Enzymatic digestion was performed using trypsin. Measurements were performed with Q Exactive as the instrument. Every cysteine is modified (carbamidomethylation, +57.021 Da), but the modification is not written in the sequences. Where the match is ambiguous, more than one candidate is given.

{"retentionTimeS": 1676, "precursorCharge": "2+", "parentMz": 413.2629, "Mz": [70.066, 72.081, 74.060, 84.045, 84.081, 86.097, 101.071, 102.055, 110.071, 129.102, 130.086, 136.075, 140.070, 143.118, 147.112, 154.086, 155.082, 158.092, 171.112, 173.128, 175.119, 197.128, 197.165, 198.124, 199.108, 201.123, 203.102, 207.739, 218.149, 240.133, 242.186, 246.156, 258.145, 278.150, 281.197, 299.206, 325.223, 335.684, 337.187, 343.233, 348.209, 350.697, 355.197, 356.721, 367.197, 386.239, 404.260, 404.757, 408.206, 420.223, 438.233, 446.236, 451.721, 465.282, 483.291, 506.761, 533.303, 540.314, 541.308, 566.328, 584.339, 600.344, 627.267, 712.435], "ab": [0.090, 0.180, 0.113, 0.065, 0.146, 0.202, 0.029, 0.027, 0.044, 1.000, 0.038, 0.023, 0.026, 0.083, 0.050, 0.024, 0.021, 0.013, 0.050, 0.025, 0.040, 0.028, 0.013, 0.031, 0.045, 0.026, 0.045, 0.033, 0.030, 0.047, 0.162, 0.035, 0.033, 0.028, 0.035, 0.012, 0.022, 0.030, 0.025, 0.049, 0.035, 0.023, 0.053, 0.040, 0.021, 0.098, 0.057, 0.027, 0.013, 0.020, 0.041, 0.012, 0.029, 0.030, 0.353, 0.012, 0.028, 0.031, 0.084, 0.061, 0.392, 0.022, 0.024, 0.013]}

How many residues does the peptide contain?
Its length is 8 residues.

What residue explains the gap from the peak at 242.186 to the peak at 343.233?
Taking the difference yields 101.047, in agreement with threonine (T), residue mass 101.048.

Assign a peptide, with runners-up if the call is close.
  LKTPPAAK: very high

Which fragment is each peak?
70.066	immonium P
74.060	immonium T
84.081	immonium K-NH3
86.097	immonium L/I
129.102	y1-H2O
130.086	y1-NH3
147.112	y1
201.123	y2-NH3
218.149	y2
240.133	int PAA
242.186	b2
325.223	b3-H2O
337.187	int PPAA
343.233	b3
348.209	y7-NH3^2
356.721	y7^2
367.197	int TPPA
386.239	y4
404.260	precursor-H2O^2
483.291	y5
566.328	y6-H2O
584.339	y6
712.435	y7